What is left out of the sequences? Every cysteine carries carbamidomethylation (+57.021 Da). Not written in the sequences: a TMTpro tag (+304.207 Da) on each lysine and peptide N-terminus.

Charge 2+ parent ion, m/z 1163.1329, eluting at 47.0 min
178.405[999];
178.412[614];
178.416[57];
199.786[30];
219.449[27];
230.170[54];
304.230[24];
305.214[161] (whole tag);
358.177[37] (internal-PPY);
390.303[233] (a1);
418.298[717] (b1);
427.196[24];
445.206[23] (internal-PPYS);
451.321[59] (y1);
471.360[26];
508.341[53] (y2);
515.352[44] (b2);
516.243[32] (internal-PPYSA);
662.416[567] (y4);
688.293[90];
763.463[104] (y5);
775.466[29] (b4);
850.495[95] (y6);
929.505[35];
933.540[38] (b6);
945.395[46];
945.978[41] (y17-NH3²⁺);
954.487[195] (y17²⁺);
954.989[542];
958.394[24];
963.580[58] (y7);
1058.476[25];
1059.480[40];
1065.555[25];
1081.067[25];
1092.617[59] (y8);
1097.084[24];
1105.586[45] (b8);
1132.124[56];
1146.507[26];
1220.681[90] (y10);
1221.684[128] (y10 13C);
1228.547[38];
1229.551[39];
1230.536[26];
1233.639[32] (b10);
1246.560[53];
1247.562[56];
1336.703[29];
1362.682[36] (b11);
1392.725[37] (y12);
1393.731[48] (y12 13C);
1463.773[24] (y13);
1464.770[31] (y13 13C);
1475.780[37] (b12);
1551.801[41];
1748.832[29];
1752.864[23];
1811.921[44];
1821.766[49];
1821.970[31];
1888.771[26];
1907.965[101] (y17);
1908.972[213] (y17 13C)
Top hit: LPPYSAGDGAELSTPGGK
Posterior probability: 99%
Modified residues: only the fixed ones
Chemical formula: C91[13C]14H167N21[15N]4O33
Bonds covered: 13 of 17
Organism: Homo sapiens
Order not fixed by the main ion series: P3-Y4, G7-D8, G9-A10, P15-G16

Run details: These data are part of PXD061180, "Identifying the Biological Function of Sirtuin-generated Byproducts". Sample origin: Homo sapiens. Proteolysis: trypsin. Measured on Orbitrap Fusion Lumos (HCD).